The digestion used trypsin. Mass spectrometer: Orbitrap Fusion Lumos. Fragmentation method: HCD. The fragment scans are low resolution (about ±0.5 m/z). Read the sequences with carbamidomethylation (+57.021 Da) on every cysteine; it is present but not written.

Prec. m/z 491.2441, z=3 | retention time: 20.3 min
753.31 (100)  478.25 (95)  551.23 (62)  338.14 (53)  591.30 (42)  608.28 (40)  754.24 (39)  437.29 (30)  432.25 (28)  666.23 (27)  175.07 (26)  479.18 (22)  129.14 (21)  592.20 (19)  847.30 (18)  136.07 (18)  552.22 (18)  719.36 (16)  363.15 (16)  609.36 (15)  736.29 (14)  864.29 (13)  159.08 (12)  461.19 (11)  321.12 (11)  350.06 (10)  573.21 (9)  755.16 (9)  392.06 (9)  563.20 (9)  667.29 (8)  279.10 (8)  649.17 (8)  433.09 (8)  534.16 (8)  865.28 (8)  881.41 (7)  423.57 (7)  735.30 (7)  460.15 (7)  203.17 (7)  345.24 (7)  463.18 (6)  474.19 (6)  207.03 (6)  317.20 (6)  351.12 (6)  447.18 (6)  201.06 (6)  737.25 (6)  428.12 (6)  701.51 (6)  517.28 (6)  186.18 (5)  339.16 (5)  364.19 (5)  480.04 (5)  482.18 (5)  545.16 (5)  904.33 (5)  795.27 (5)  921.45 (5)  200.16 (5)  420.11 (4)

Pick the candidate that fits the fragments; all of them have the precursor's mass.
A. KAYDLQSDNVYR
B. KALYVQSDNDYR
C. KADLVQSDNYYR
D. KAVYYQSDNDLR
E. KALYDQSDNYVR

It's A: KAYDLQSDNVYR.

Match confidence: near certain
Ion assignments: 753.31 = y6 | 478.25 = b4 | 551.23 = y4 | 338.14 = y2 | 591.30 = b5 | 754.24 = y6 13C | 437.29 = y3 | 432.25 = y7-H2O^2+ | 666.23 = y5 | 175.07 = y1 | 479.18 = b4 13C | 592.20 = b5 13C | 136.07 = immonium Y | 552.22 = y4 13C | 719.36 = b6 | 363.15 = b3 | 736.29 = y6-NH3 | 461.19 = b8^2+ or b4-NH3 | 321.12 = y2-NH3 | 573.21 = b5-H2O | 667.29 = y5 13C | 881.41 = y7 | 735.30 = y6-H2O | 460.15 = b4-H2O | 345.24 = b3-H2O | 737.25 = y6-NH3 13C | 364.19 = b3 13C | 904.33 = b8-NH3 | 921.45 = b8 | 200.16 = b2